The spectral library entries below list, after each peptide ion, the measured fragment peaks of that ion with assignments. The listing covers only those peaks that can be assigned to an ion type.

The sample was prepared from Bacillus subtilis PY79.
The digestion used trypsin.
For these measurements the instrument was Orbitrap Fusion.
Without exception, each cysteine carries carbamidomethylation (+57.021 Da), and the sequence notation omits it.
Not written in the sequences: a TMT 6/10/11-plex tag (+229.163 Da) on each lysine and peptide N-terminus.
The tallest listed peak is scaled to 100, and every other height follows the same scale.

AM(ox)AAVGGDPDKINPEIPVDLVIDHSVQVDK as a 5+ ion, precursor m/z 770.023
110.072	27	immonium H
169.134	36	int(PV-CO)
197.129	15	int(PV)
199.108	17	int(PE-CO)
227.103	37	int(PE)
229.119	15	int(DL)
230.171	100	intact tag
301.208	15	b1+
312.156	80	int(PVD)
328.188	20	int(VDL)
376.277	96	y1+
425.241	50	int(IPVD)
448.244	28	b2+
491.303	38	y2+
519.282	57	b3+
524.309	22	int(PVDLV)
526.320	30	b4-CH4SO+
570.347	39	int(PDK)
590.319	86	b4+
590.373	39	y3+
625.390	15	b5-CH4SO+
683.430	25	int(PDKI)
689.388	35	b5+
701.408	17	y4-NH3+
718.432	58	y4+
746.411	16	b6+
797.474	61	int(PDKIN)
817.500	39	y5+
854.459	70	b8-CH4SO+
904.532	63	y6+
918.458	63	b8+
1041.591	60	y7+
1066.540	20	b10-CH4SO+
1130.537	15	b10+
1156.617	51	y8+
1269.701	44	y9+
1423.798	35	b11-CH4SO+
1481.857	17	y11+
1487.798	62	b11+
1536.884	21	b12-CH4SO+
1596.876	31	y12+
1600.883	43	b12+
1650.926	81	b13-CH4SO+
1695.950	15	y13+
1714.924	92	b13+
1793.006	60	y14+
1877.021	51	b15-CH4SO+
1913.023	19	a15+
1941.020	66	b15+
Confidence: very strong

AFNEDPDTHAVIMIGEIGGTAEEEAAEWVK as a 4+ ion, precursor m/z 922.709
102.055	4	immonium E
110.072	10	immonium H
120.081	6	immonium F
159.092	10	immonium W
201.088	7	int(AE)
230.171	18	intact tag
241.083	5	int(EE-H2O)
259.093	6	int(EE)
376.277	68	y1+
475.346	37	y2+
621.302	3	int(PDTHAV)
661.426	33	y3+
772.459	4	y4-H2O+
790.469	21	y4+
806.391	46	b5+
861.507	17	y5+
932.542	10	y6+
1018.470	17	b7+
1061.585	6	y7+
1101.506	5	b8-H2O+
1119.518	14	b8+
1190.628	4	y8+
1228.584	13	a9+
1238.569	11	b9-H2O+
1256.577	45	b9+
1299.620	5	a10+
1327.616	94	b10+
1398.690	9	a11+
1426.682	100	b11+
1511.776	8	a12+
1539.770	92	b12+
1642.817	4	a13+
1670.806	56	b13+
1783.893	21	b14+
1840.913	20	b15+
1941.960	5	a16+
1969.957	56	b16+
2083.041	7	b17+
2280.122	4	b20-H2O+
Confidence: very strong

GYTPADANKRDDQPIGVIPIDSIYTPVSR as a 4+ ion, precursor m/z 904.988
136.076	4	immonium Y
175.119	5	y1+
183.149	15	int(PI-CO)
211.144	4	int(PI)
230.171	10	intact tag
287.192	4	b1+
326.172	10	int(PID)
413.204	7	int(PIDS)
422.261	5	a2+
441.247	8	y4-NH3+
450.256	8	b2+
458.273	12	y4+
523.310	3	a3+
551.304	13	b3+
559.322	6	y5+
722.386	15	y6+
834.423	25	b6+
922.501	34	y8+
1037.535	31	y9+
1150.613	8	y10+
1229.655	5	y11-H2O+
1247.667	54	y11+
1532.859	4	b10+
1647.893	28	b11+
1745.888	12	b12-NH3+
1762.917	78	b12+
1890.973	35	b13+
1988.033	23	b14+
2073.119	25	a15+
2101.109	10	b15+
2130.149	6	a16+
2158.134	100	b16+
2229.213	54	a17+
2257.209	36	b17+
Confidence: very strong